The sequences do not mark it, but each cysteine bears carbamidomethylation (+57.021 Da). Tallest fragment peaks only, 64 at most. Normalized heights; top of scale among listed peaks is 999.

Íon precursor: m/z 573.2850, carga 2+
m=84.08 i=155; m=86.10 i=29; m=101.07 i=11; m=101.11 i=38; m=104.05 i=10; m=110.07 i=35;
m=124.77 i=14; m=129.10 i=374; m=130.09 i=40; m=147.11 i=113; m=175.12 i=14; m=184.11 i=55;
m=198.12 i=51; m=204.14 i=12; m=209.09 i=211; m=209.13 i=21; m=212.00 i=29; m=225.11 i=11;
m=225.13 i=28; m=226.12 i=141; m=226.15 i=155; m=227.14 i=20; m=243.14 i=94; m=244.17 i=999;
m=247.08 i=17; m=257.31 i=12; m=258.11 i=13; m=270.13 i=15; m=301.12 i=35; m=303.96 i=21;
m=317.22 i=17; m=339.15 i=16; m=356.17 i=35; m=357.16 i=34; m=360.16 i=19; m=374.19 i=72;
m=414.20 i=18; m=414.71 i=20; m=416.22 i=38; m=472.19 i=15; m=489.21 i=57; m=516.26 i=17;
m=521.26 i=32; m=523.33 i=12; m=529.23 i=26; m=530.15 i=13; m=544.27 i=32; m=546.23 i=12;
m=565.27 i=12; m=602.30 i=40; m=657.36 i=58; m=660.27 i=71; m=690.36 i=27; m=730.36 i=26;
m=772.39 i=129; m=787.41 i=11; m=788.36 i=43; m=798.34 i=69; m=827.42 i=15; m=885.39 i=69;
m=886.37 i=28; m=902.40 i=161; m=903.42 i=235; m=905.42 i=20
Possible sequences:
- NKMDIQGDPK | 0.99
Theoretical neutral mass: 1144.5547 Da | Error: +0.7 ppm | Share of listed intensity explained: 77% | Bond coverage: 8 of 9 | Source protein: Myosin-binding protein H (Mybph, P70402) | Organism: Mus musculus | Observed mass: 1144.555 Da | Order not shown by the fragments: G7-D8
Fragment assignments: immonium K-NH3 84.08, immonium L/I 86.10, immonium Q 101.07, immonium K 101.11, immonium M 104.05, y1-H2O+ 129.10, y1-NH3+ 130.09, y1+ 147.11, b2-H2O+ 225.13, b2-NH3+ 226.12, y2-H2O+ 226.15, y2-NH3+ 227.14, b2+ 243.14, y2+ 244.17, internal-MD 247.08, internal-QGD 301.12, b3-H2O+ 356.17, b3-NH3+ 357.16, internal-MDI 360.16, b3+ 374.19, y4+ 416.22, b4-NH3+ 472.19, b4+ 489.21, y9++ 516.26, y5+ 544.27, b5+ 602.30, y6+ 657.36, b6+ 730.36, y7+ 772.39, b8-NH3+ 885.39, b8+ 902.40, y8+ 903.42

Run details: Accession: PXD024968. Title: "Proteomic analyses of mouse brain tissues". This sample is of Mus musculus origin. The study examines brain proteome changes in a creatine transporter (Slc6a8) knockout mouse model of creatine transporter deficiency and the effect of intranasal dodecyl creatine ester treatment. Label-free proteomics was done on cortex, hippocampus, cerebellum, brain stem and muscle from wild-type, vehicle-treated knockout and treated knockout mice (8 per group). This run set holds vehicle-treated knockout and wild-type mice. Enzyme: trypsin. MS instrument: Q Exactive HF | fragmentation: HCD.